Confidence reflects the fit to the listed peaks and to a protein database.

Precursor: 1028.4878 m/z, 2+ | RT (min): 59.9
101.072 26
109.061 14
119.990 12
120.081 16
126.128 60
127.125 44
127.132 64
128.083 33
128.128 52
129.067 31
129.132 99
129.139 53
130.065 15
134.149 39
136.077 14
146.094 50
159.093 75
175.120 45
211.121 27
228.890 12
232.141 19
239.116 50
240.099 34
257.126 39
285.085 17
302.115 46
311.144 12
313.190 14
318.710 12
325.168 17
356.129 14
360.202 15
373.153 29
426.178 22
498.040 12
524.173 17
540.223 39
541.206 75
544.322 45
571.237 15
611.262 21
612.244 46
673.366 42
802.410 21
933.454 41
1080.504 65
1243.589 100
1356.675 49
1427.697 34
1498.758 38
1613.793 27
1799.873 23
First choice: QQWDAAIYFMEEALQGR
Assignment confidence: 0.99
PTMs: none; Formula: C92H134N24O28S; Bond coverage: 13 of 16; Order taken from the database: Y8-F9, A13-L14
Fragment annotation: a1 at 101.072; immonium F at 120.081; immonium Y at 136.077; immonium W at 159.093; y1 at 175.120; y2 at 232.141; b2-H2O at 239.116; b2-NH3 at 240.099; b2 at 257.126; int(WD) at 302.115; int(YF) at 311.144; int(ALQ) at 313.190; y3 at 360.202; int(WDA) at 373.153; b3-NH3 at 426.178; b4-H2O at 540.223; b4-NH3 at 541.206; y5 at 544.322; b5-H2O at 611.262; b5-NH3 at 612.244; y6 at 673.366; y7 at 802.410; y8 at 933.454; y10 at 1243.589; y11 at 1356.675; y12 at 1427.697; y13 at 1498.758; y14 at 1613.793; y15 at 1799.873

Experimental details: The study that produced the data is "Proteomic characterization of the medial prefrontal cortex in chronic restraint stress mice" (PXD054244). Source organism: Mus musculus. Sample details: material: medial prefrontal cortex. The proteins underwent trypsin digestion. Tandem mass spectra were obtained on Orbitrap Fusion Lumos.